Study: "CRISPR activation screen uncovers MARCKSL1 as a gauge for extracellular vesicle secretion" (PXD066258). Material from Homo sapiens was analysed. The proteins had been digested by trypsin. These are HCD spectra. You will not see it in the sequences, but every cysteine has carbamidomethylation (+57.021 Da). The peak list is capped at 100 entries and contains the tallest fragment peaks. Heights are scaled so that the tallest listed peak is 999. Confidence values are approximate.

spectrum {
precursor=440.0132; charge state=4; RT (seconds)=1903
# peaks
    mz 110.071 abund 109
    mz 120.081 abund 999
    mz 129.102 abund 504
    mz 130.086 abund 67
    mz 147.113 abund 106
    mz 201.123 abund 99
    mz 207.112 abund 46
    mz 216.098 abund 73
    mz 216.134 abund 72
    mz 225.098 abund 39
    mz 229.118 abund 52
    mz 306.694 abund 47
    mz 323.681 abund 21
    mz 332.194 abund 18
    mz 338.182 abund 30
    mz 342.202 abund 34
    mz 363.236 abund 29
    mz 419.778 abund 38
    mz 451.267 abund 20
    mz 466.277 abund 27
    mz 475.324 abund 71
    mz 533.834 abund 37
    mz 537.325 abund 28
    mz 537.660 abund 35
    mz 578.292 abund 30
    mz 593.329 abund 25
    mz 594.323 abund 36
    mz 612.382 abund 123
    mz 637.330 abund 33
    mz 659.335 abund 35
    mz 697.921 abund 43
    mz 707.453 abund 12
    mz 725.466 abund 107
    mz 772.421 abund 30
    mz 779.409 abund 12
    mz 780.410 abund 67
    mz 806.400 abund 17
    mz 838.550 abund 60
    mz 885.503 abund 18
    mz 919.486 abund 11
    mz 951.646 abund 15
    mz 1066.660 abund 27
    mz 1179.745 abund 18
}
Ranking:
1. FSKSQLDIIIHSLKK (99%)
Formula: C81H137N21O22; Mass error: -0.6 ppm; Matched intensity: 91%; Bonds covered: 10 of 14; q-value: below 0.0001; From protein: X-ray repair cross-complementing protein 5 (XRCC5, P13010)
Peak identities:
147.113  y1
475.324  y4
612.382  y5
306.694  y5(2+)
725.466  y6
363.236  y6(2+)
838.550  y7
419.778  y7(2+)
1066.660  y9
533.834  y9(2+)
1179.745  y10
697.921  y12(2+)
537.325  y14(3+)
578.292  b5
806.400  b7
919.486  b8
129.102  y1-H2O
130.086  y1-NH3
707.453  y6-H2O
207.112  a2
201.123  internal-SL
216.098  internal-SQ
216.134  internal-SK
225.098  internal-HS
229.118  internal-LD
338.182  internal-IHS
342.202  internal-LDI
451.267  internal-IIHS
466.277  internal-HSLK
110.071  imm. H
120.081  imm. F
537.660  y14(3+) 13C